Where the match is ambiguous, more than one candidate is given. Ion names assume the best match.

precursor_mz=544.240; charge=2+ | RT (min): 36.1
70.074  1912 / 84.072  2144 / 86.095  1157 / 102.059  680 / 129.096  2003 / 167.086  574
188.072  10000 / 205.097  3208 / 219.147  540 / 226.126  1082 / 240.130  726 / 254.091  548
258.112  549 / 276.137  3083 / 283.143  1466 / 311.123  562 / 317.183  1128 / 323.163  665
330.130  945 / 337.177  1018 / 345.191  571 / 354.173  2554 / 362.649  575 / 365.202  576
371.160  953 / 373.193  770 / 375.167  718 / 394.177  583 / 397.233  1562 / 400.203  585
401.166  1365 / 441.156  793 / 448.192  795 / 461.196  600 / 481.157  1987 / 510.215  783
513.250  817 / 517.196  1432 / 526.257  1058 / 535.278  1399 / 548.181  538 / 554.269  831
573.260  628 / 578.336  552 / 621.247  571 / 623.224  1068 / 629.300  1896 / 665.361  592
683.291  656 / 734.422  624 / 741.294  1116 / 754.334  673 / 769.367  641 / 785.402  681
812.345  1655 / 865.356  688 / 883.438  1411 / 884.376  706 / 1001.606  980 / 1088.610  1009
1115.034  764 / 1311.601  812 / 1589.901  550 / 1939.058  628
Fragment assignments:
y1: 205.097
y2: 276.137
y6: 629.300
b3: 330.130
b7: 741.294
b8: 812.345
b4-H2O: 441.156
b9-H2O: 865.356
Peptide candidates: {"EEAEPQGAAW": 0.99}
PTMs: none | Monoisotopic mass: 1086.4618 Da | Matched intensity: 18% | Bond coverage: 5 of 9 | Protein match: Biogenesis of lysosome-related organelles complex 1 subunit 4 (BLOC1S4, Q9NUP1) | Residues: 17-26 | Taxon: Homo sapiens | Observed mass: 1086.465 Da | Stretches of unproven order: E1-A3, P5-G7

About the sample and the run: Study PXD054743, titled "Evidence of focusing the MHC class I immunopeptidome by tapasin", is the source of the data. organism=Homo sapiens. Sample details: strain: LCL 721.220; material: B-lymphoblast cell line; genotype: HLA-B*44:02 with tapasin; extract: MHC class I immunoaffinity purified peptides, acid eluted; fraction: 1. Digestion: none; peptides measured without protease treatment. The mass spectrometer used for acquisition was TripleTOF 5600.